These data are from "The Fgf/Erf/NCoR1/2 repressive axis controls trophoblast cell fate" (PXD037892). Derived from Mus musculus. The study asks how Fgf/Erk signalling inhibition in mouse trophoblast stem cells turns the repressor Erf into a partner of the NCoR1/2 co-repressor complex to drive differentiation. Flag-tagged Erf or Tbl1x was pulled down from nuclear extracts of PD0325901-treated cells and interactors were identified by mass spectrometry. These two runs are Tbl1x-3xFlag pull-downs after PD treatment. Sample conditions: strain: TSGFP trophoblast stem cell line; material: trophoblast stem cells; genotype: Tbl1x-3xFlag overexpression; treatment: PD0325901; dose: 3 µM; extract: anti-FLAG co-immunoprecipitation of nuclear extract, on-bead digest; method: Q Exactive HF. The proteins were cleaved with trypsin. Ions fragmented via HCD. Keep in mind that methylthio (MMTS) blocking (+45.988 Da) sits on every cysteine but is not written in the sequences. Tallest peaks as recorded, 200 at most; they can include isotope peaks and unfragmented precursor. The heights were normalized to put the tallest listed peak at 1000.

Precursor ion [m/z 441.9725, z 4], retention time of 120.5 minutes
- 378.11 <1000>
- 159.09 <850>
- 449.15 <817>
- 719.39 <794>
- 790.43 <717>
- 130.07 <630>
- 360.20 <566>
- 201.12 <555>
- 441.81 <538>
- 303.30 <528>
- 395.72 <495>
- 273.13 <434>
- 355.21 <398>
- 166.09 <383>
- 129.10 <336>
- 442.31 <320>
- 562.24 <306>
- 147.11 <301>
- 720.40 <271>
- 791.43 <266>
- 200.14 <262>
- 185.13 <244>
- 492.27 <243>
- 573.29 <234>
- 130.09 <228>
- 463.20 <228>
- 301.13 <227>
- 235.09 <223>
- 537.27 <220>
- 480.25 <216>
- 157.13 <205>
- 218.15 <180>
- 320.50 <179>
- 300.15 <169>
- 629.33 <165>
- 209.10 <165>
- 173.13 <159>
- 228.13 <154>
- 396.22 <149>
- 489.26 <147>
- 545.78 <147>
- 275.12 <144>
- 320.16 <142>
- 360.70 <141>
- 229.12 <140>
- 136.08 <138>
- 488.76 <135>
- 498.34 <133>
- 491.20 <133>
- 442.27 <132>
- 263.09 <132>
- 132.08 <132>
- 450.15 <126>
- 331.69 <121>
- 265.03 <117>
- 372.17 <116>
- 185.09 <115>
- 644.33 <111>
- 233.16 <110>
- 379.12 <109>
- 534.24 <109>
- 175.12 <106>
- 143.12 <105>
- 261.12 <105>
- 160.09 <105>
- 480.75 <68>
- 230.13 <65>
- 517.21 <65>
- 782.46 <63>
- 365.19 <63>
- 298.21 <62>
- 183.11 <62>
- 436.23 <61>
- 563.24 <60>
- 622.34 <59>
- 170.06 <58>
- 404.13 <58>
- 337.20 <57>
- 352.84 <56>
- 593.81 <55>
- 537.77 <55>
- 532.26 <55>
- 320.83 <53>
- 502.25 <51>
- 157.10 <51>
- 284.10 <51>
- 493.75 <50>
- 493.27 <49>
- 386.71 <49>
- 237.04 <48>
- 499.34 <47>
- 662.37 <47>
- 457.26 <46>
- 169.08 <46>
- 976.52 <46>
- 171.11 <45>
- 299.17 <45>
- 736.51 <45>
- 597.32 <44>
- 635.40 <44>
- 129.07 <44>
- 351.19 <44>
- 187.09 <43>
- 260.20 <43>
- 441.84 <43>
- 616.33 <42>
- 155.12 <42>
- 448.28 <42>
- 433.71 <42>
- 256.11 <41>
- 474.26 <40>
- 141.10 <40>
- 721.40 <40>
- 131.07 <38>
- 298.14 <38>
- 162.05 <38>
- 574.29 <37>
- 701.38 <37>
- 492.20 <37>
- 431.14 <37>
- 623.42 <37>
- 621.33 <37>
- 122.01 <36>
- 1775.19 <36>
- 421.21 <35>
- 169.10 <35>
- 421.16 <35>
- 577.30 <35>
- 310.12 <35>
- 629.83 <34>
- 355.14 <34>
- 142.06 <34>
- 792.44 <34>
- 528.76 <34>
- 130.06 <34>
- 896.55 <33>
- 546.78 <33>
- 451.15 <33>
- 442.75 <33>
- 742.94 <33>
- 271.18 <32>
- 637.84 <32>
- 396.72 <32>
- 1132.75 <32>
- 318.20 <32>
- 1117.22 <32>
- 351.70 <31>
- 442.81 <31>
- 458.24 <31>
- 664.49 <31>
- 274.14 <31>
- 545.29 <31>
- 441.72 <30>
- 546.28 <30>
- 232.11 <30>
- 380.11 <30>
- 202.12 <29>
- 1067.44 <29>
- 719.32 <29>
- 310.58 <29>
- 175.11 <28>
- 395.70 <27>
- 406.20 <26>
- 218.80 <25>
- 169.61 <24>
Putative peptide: ICDIAINWAGGLHHAK
Certainty: confident, 99%
Elemental formula: C78H121N23O20S2; Monoisotopic mass: 1763.8600 Da; Explained intensity: 67%; Bond coverage: 13 of 15; Source protein: Histone deacetylase 3 (Hdac3, O88895); Protein positions: 122-137; Taxon: Mus musculus; Observed mass: 1763.861 Da; Order taken from the database: I1-C2, G11-L12
Fragment matches: 129.07 (int(AG)) | 129.10 (y1-H2O) | 130.09 (y1-NH3) | 143.12 (int(GL-CO)) | 147.11 (y1) | 157.13 (int(IA-CO)) | 159.09 (immonium W) | 160.09 (immonium W M+1) | 171.11 (int(GL)) | 185.13 (int(IA)) | 200.14 (y2-H2O) | 201.12 (y2-NH3) | 209.10 (int(HA)) | 218.15 (y2) | 228.13 (int(IN)) | 229.12 (int(DI)) | 235.09 (a2) | 237.04 (int(CD-CO)) | 263.09 (b2) | 265.03 (int(CD)) | 273.13 (int(NW-CO)) | 274.14 (int(NW-CO) M+1) | 275.12 (int(HH)) | 298.21 (int(IAI)) | 299.17 (int(AIN)) | 300.15 (int(DIA)) | 301.13 (int(NW)) | 331.69 (y6++) | 337.20 (y3-H2O) | 355.21 (y3) | 360.20 (y7++) | 360.70 (y7++ M+1) | 365.19 (int(GGLH)) | 372.17 (int(NWA)) | 378.11 (b3) | 379.12 (b3 M+1) | 395.72 (y8++) | 396.22 (y8++ M+1) | 396.72 (y8++ M+2) | 449.15 (int(CDIA)) | 450.15 (int(CDIA) M+1) | 463.20 (a4) | 474.26 (y4-H2O) | 480.25 (y9-NH3++) | 480.75 (y9-NH3++ M+1) | 488.76 (y9++) | 489.26 (y9++ M+1) | 491.20 (b4) | 492.20 (b4 M+1) | 492.27 (y4) | 493.27 (y4 M+1) | 534.24 (a5) | 537.27 (y10-NH3++) | 537.77 (y10-NH3++ M+1) | 545.78 (y10++) | 546.28 (y10++ M+1) | 546.78 (y10++ M+2) | 562.24 (b5) | 563.24 (b5 M+1) | 593.81 (y11-NH3++) | 629.33 (y12-NH3++) | 629.83 (y12-NH3++ M+1) | 637.84 (y12++) | 662.37 (y6) | 719.39 (y7) | 720.40 (y7 M+1) | 721.40 (y7 M+2) | 790.43 (y8) | 791.43 (y8 M+1) | 792.44 (y8 M+2) | 976.52 (y9)